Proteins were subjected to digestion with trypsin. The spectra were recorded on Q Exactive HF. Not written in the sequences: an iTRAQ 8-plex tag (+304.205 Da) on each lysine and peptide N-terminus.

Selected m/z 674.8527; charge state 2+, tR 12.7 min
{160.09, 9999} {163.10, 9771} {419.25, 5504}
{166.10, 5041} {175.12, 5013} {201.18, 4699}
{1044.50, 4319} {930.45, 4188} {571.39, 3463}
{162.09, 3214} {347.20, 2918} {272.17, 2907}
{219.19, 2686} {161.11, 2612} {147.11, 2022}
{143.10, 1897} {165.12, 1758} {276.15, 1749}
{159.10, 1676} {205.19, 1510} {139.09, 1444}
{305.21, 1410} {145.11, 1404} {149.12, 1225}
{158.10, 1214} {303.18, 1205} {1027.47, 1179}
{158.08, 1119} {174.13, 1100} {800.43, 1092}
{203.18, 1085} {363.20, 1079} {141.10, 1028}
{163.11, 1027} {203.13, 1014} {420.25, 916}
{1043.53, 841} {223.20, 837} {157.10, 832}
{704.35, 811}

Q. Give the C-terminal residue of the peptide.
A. Arginine, i.e. R.

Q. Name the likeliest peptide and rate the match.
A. {"NPELEDTAR": 0.99}

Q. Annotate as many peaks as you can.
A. b1 (419.25); y1 (175.12); y8 (930.45); y3 (347.20); cleaved tag (305.21); y6 (704.35)

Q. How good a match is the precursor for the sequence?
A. The deviation from the calculated m/z of 674.8541 is -2.1 ppm.

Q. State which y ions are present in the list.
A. y1, y3, y6 and y8.

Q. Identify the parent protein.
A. SH3 and multiple ankyrin repeat domains 1 (A0A3Q1GXM7), residues 647 to 655 (not unique: other genes encoding it, 1).

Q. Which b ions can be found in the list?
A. b1.